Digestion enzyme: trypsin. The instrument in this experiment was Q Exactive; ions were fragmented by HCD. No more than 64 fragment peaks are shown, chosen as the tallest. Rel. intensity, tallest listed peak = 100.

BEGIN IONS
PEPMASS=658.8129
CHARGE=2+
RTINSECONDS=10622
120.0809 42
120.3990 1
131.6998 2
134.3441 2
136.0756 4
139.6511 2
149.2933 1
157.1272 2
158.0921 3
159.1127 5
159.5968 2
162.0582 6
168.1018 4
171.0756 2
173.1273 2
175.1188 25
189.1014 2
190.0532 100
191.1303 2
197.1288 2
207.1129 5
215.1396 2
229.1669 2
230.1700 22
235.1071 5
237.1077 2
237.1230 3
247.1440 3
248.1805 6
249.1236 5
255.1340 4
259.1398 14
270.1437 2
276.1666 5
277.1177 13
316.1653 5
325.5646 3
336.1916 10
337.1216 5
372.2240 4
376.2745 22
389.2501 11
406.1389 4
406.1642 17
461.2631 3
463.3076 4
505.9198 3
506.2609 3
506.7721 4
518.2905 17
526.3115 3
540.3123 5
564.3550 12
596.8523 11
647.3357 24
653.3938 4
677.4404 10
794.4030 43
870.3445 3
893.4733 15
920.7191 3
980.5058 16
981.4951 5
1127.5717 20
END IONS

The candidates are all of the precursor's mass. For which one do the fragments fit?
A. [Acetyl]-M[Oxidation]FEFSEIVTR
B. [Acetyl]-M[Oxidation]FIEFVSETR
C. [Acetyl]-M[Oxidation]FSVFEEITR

C, that is, [Acetyl]-M[Oxidation]FSVFEEITR. Tally of matched b and y ions: 6 for A, 6 for B and 11 for C.

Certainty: secure
Peak annotations:
* 175.1188 = y1
* 276.1666 = y2
* 389.2501 = y3
* 518.2905 = y4
* 647.3357 = y5
* 794.4030 = y6
* 893.4733 = y7
* 980.5058 = y8
* 1127.5717 = y9
* 190.0532 = b1
* 337.1216 = b2
* 158.0921 = y1-17
* 259.1398 = y2-17
* 372.2240 = y3-17
* 406.1389 = b3-18
* 162.0582 = a1
* 197.1288 = internal-IT-18
* 207.1129 = internal-FS-28
* 215.1396 = internal-IT
* 235.1071 = internal-FS
* 247.1440 = internal-VF
* 249.1236 = internal-FE-28
* 277.1177 = internal-FE
* 406.1642 = internal-FEE
* 120.0809 = imm F